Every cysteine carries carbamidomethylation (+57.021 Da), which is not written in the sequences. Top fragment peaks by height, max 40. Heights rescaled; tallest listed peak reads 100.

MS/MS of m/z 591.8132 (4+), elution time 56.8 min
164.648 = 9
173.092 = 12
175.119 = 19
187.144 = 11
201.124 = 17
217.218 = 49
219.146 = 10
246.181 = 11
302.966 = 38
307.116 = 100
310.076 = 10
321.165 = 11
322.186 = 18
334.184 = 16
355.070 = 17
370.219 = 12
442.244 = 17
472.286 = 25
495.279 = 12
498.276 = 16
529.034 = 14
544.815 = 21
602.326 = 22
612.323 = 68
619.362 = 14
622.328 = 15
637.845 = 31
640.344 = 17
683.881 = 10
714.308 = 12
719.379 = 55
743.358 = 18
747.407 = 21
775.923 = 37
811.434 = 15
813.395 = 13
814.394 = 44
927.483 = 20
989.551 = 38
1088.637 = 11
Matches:
1) NRVQNMALYADVGGKQFPVTR (prob. 0.99)
Mods: none
Elemental formula: C103H166N32O30S
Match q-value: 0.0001
Protein: Translocon-associated protein subunit delta (SSR4, P51571)
Protein positions: 59-79
Neutral mass: 2363.224 Da
Stretches of unproven order: N1-V3, G13-K15, P18-T20
Assignments: 175.119 y1; 201.124 internal VT; 370.219 b3; 472.286 y4; 495.279 y9++; 498.276 b4; 544.815 y10++; 602.326 y11++; 612.323 b5; 619.362 y5; 637.845 y12++; 719.379 y13++; 743.358 b6; 747.407 y6; 775.923 y14++; 811.434 y15++; 814.394 b7; 927.483 b8; 989.551 y9; 1088.637 y10

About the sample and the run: Species sampled: Homo sapiens. Affinity purification–mass spectrometry to identify interaction partners of the histone acetyltransferase KAT6A. FLAG-HA-tagged wild-type KAT6A, a winged helix WH1 KQ-AA DNA-binding mutant and a FLAG-HA-GFP control were stably expressed in HEK293 cells and immunoprecipitated, in biological triplicates. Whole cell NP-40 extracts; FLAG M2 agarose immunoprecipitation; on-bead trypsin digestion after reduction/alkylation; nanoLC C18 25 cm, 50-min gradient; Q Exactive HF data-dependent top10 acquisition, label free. Experimental condition: strain: HEK293; material: cells; extract: FLAG immunoprecipitation. Enzyme used for proteolysis: trypsin. Recorded with HCD fragmentation (instrument: Q Exactive HF).